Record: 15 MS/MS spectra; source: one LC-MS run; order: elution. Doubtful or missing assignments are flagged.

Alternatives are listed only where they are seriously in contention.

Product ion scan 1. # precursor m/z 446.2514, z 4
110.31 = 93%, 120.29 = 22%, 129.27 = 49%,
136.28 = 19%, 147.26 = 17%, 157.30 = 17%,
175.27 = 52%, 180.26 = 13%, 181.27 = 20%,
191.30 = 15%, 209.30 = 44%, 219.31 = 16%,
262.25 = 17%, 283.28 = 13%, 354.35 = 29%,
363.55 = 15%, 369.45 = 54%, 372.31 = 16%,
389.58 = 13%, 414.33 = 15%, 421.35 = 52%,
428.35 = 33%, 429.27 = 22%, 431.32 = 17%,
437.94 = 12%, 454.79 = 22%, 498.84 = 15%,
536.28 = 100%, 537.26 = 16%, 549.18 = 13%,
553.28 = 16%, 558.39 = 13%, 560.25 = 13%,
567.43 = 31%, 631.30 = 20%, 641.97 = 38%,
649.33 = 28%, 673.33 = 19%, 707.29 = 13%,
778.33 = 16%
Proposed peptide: HAYKPK[Carbamidomethyl]LTHIDFVR
Reliability: tentative
Other candidates: HAYKPKLTH[Carbamidomethyl]IDFVR [speculative]; HAYK[Carbamidomethyl]PKLTHIDFVR [speculative]
Positional isomers that this scan does not fully resolve.
Peaks accounted for (first sequence):
ion	m/z
immonium H	110.31
immonium F	120.29
immonium Y	136.28
y1	175.27
a2	181.27
b2	209.30
b3	372.31
y3	421.35
y10(3+)	428.35
b11(3+)	454.79
b8(2+)	498.84
y4	536.28
y4 13C	537.26
y13(3+)	549.18
b9-H2O(2+)	558.39
b9(2+)	567.43
y10(2+)	641.97
y5	649.33

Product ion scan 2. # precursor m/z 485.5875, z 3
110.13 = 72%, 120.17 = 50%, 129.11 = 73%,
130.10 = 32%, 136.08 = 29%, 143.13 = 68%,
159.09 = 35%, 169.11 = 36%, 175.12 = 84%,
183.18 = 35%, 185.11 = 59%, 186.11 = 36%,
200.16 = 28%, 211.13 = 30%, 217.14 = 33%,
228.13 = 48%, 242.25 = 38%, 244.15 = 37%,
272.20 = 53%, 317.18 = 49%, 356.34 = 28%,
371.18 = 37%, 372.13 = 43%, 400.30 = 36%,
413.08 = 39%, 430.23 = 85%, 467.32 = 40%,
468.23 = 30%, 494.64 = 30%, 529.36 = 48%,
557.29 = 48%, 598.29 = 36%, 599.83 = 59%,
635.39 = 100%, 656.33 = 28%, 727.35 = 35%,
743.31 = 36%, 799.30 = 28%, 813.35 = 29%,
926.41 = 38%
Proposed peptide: IKENPEADWVPR isolated at M+1
Reliability: firm
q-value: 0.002
Peaks accounted for:
ion	m/z
immonium W	159.09
y1	175.12
b2	242.25
y2	272.20
b6(2+)	356.34
y3 or b3	371.18
y6(2+)	372.13
y4	557.29
y6	743.31

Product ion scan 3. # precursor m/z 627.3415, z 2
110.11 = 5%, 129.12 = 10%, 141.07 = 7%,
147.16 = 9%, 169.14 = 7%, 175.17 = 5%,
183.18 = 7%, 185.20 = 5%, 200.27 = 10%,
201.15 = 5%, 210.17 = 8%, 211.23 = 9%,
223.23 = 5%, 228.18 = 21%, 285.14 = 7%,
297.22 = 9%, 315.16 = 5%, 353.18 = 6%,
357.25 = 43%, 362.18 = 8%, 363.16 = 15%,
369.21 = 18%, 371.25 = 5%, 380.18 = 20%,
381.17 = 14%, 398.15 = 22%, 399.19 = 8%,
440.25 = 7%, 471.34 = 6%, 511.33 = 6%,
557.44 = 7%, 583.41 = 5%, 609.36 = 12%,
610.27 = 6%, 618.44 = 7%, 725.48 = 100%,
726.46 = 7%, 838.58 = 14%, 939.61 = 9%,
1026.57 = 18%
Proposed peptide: [Acetyl]-ANSTLPAAEPLK
Reliability: fair
Peaks accounted for:
ion	m/z
y1-H2O	129.12
y1	147.16
a2	200.27
b2-H2O	210.17
b2-NH3	211.23
b2	228.18
b3-H2O	297.22
b3	315.16
y3	357.25
y7(2+)	363.16
b4-H2O	398.15
b5-H2O	511.33
y5	557.44
b6-NH3	609.36
b6-NH3 13C	610.27
prec-H2O(2+)	618.44
y7	725.48
y7 13C	726.46
y8	838.58
y9	939.61
y10	1026.57

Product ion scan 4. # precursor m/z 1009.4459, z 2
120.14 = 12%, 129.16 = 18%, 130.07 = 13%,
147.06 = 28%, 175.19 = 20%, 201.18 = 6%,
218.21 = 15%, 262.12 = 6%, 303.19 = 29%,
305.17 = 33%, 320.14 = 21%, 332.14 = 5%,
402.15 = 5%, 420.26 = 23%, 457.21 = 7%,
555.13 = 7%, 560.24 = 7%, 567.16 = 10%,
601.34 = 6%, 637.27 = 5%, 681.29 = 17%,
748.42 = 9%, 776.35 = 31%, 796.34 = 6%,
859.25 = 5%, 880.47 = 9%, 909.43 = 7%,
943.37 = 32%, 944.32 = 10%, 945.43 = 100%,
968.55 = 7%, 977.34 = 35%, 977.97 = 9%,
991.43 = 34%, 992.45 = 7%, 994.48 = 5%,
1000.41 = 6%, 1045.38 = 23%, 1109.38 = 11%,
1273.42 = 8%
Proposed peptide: YRPE[Methyl]TDM[Oxidation]ADLDNFDSAK
Reliability: good
Error: +1.9 ppm
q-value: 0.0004
Peaks accounted for:
ion	m/z
immonium F	120.14
y1-H2O	129.16
y1	147.06
y2-NH3	201.18
y2	218.21
b2-NH3	303.19
y3	305.17
b2	320.14
y4-H2O	402.15
y4	420.26
b9(2+)	555.13
b4	560.24
y5	567.16
y6	681.29
a6	748.42
b6	776.35
y7	796.34
y8	909.43
b8-NH3	977.34
b8	994.48
prec-H2O(2+)	1000.41
b9	1109.38

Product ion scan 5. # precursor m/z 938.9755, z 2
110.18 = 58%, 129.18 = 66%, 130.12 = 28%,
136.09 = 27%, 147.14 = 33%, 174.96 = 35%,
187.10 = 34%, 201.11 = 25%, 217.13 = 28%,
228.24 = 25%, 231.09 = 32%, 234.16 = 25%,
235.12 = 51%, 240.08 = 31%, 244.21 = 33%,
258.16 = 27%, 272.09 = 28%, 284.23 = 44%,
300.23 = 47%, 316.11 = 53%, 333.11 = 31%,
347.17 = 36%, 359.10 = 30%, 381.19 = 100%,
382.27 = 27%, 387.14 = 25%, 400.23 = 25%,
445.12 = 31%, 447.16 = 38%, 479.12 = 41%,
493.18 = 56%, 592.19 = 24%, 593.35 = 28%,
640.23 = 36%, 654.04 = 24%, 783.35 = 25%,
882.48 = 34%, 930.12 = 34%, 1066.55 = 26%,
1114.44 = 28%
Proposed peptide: EKENYFLAVGASWPHK isolated at M+1
Reliability: tentative
Peaks accounted for:
ion	m/z
immonium H	110.18
y1-H2O	129.18
immonium Y	136.09
y1	147.14
b2-H2O	240.08
b2	258.16
y2	284.23
a3	359.10
y3	381.19
y3 13C	382.27
b3	387.14
a6	783.35
a9	1066.55

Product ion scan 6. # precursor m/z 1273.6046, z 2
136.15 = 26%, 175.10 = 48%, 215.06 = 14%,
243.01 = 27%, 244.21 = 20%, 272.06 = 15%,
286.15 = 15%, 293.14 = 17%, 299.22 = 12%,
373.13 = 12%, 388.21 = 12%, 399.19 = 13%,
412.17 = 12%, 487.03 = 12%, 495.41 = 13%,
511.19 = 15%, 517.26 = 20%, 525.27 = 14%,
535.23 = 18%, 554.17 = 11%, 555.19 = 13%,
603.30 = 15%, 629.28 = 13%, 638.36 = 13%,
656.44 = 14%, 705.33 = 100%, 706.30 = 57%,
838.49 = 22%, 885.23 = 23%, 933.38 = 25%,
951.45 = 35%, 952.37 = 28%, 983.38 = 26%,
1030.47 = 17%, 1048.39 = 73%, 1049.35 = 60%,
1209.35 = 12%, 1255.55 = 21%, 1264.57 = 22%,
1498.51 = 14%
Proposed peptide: ELYEIERDGNTLEYDGMTLQR isolated at M+1
Reliability: good
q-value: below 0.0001
Peaks accounted for:
ion	m/z
immonium Y	136.15
y1	175.10
a2	215.06
b2	243.01
y2-NH3	286.15
b3-H2O	388.21
y3-NH3	399.19
y4	517.26
b4	535.23
y6	705.33
y6 13C	706.30
b7	933.38
y8	983.38
b8-H2O	1030.47
b8	1048.39
b8 13C	1049.35

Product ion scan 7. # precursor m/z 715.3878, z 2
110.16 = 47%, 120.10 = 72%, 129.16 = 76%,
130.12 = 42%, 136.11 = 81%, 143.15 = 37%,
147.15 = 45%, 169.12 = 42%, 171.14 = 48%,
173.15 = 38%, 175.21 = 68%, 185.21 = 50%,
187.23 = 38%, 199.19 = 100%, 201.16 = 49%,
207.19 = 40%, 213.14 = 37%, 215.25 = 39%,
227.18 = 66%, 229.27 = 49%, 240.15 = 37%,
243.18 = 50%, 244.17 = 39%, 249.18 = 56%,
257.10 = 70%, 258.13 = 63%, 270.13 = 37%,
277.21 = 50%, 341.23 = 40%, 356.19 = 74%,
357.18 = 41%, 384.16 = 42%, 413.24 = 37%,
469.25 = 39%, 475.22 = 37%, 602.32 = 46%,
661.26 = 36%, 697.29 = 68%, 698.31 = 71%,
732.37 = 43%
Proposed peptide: LLEQTLAWAQ[Deamidated]QK
Reliability: fair
Other candidates: LLEQTLAWAQQ[Deamidated]K [speculative]
Positional isomers that this scan does not fully resolve.
Peaks accounted for (first sequence):
ion	m/z
y1	147.15
a2	199.19
b2	227.18
b3	356.19
y4	475.22
y10(2+)	602.32
y5	661.26
y6	732.37

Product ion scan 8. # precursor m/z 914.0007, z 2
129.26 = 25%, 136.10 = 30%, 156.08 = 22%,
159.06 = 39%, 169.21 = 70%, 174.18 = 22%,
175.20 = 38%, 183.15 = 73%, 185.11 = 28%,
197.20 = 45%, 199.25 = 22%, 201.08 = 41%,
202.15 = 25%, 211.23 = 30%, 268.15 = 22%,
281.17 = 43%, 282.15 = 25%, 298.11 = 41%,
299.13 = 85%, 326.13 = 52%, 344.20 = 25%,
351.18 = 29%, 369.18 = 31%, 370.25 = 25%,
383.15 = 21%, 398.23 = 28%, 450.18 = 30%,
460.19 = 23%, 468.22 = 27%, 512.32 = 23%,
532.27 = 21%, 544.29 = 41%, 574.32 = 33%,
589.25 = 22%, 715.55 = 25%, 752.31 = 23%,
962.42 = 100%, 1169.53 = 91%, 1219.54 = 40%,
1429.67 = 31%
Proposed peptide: NSPVPIGTVPIYQ[Deamidated]ALEK
Reliability: firm
Error: +2.3 ppm
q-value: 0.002
Peaks accounted for:
ion	m/z
immonium Y	136.10
b2-NH3	185.11
b3	299.13
b4	398.23
y4	460.19
y5	589.25
y13(2+)	715.55
y6	752.31
y8	962.42
y11	1219.54
y13	1429.67

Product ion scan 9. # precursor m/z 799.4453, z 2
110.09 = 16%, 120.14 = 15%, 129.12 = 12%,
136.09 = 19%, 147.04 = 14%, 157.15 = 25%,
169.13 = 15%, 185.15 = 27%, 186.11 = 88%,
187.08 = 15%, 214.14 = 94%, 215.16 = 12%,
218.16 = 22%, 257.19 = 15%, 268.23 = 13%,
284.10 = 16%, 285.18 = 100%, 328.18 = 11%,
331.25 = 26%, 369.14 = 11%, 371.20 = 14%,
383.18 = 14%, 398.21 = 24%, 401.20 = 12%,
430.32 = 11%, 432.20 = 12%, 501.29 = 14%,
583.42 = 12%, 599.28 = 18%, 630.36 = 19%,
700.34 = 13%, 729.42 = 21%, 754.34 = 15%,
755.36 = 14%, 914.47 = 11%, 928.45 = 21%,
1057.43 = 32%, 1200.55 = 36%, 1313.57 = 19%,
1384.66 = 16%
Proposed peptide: NVALE[Methyl]EQAVEAVLAK
Reliability: fair
Other candidates: NVALEE[Methyl]QAVEAVLAK [speculative]
Positional isomers that this scan does not fully resolve.
Peaks accounted for (first sequence):
ion	m/z
y1-H2O	129.12
y1	147.04
a2	186.11
b2	214.14
y2	218.16
a3	257.19
b3-NH3	268.23
b3	285.18
y3	331.25
b4	398.21
y8(2+)	401.20
y4	430.32
y5	501.29
y6	630.36
y7	729.42
y9	928.45
y10	1057.43
y11	1200.55
y12	1313.57
y13	1384.66

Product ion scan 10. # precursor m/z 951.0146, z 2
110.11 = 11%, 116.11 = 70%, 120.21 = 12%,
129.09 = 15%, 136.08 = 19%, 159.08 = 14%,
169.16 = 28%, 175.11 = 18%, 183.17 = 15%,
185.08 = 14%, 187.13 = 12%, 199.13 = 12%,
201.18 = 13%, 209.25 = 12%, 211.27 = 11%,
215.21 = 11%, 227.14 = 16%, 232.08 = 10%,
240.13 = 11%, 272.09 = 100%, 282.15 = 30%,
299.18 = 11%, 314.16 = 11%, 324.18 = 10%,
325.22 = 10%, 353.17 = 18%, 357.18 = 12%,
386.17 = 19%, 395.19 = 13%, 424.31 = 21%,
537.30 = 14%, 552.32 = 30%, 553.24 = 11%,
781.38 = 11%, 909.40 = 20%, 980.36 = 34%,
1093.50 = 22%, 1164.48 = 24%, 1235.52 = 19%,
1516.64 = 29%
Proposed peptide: GAE[Methyl]IPALAALAQNDYTIR
Reliability: good
Error: +4.8 ppm
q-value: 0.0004
Peaks accounted for:
ion	m/z
b2	129.09
immonium Y	136.08
y1	175.11
b3	272.09
a4	357.18
y4	552.32
y6	781.38
y7	909.40
y8	980.36
y9	1093.50
y10	1164.48
y11	1235.52
y14	1516.64

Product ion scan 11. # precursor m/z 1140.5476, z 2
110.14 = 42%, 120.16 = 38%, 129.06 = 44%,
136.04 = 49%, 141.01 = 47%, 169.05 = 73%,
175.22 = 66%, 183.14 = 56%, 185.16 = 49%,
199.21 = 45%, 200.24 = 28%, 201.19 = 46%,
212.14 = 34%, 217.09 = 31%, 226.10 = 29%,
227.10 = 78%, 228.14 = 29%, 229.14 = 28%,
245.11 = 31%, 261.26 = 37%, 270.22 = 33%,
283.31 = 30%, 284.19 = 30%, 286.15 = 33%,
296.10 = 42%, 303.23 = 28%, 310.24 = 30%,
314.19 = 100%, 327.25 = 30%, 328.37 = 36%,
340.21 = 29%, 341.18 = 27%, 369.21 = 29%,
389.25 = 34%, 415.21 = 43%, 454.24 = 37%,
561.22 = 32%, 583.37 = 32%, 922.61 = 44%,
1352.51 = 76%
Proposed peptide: APTPESPFTPFADVVEEYQR
Reliability: good
Error: +2.6 ppm
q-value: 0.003
Termini: one end was not made by the enzyme
Peaks accounted for:
ion	m/z
immonium F	120.16
immonium Y	136.04
a2	141.01
b2	169.05
y1	175.22
b3	270.22
y2	303.23
b6	583.37
y7	922.61
y11	1352.51

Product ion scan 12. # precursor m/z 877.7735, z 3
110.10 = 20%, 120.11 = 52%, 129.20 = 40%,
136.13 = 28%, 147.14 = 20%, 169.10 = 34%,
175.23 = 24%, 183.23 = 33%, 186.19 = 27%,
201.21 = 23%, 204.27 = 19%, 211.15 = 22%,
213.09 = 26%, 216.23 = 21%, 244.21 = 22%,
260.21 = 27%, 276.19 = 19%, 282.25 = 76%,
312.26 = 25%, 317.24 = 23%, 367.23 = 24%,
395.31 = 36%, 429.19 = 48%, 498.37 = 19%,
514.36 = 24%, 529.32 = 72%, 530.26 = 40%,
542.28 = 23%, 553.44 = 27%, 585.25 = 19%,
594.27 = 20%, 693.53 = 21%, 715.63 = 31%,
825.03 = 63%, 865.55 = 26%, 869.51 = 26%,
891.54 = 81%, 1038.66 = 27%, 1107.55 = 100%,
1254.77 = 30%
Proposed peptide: not identified

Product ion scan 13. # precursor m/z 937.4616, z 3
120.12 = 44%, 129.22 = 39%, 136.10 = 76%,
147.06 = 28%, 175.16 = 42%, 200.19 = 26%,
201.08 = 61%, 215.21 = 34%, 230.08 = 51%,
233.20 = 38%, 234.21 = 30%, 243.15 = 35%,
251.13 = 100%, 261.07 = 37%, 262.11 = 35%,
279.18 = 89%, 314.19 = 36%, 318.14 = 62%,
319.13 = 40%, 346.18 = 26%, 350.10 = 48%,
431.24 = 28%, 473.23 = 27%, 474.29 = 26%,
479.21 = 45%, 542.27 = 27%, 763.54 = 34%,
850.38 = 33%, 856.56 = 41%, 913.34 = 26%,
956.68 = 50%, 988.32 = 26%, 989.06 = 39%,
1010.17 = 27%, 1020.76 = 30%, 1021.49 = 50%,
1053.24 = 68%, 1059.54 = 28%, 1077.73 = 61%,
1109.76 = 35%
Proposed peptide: DYAELLESIADRPDAEMLQTM[Oxidation]LLR isolated at M+1
Reliability: speculative
Other candidates: DYAELLESIADRPDAEMLQ[Deamidated]TM[Oxidation]LLR [speculative]
Peaks accounted for (first sequence):
ion	m/z
immonium Y	136.10
y1	175.16
a2	251.13
b2-H2O	261.07
b2	279.18
b3	350.10
b4	479.21
y17(2+)	988.32
y8	1021.49
y18(2+)	1053.24
y19(2+)	1109.76

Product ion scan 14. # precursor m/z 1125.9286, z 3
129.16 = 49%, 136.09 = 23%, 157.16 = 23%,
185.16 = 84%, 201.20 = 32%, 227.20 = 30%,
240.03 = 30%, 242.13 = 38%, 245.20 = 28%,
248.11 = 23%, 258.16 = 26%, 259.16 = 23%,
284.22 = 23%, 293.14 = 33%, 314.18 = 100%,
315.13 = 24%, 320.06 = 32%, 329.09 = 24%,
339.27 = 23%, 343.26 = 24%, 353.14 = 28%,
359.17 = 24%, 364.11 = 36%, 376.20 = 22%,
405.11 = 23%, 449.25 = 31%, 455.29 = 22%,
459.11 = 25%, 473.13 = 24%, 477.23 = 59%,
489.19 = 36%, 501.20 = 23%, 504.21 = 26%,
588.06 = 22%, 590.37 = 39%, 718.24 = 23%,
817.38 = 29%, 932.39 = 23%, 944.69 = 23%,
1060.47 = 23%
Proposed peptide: LAEYIQQVDEEVAKELEVDLKDNITLQTK isolated at M+1
Reliability: good
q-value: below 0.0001
Peaks accounted for:
ion	m/z
y1-H2O	129.16
immonium Y	136.09
a2	157.16
b2	185.16
y4(2+)	245.20
y2	248.11
b3	314.18
y3-NH3	359.17
y3	376.20
a4	449.25
b4	477.23
y4	489.19
y5 or b5	590.37
b6	718.24
y7	817.38
y8	932.39
b9 or y9	1060.47

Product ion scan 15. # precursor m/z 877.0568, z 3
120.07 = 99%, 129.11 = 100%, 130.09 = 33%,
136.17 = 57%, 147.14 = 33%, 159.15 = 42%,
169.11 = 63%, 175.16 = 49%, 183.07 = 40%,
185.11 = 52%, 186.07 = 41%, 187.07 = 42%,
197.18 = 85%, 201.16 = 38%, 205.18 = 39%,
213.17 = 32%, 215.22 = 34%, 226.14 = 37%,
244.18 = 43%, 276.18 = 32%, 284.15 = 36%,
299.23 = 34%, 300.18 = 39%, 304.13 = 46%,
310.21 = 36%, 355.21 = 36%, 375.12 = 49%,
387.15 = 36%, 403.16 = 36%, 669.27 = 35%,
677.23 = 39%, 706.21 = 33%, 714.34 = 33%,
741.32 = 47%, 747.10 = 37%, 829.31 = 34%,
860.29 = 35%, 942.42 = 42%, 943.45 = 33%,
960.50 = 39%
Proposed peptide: GADMGASFGAGASATLFGSSGSGNFM[Oxidation]TR isolated at M+1
Reliability: speculative
Peaks accounted for:
ion	m/z
immonium F	120.07
b2	129.11
y1	175.16
b3-H2O	226.14
b3	244.18
y2	276.18
b4	375.12
y6	741.32

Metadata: In terms of species, the sample is from Salmonella phage SPN3US. enzyme=trypsin. Note that the instrument was Orbitrap Fusion Lumos. MS2 resolution: low (0.5 m/z tolerance).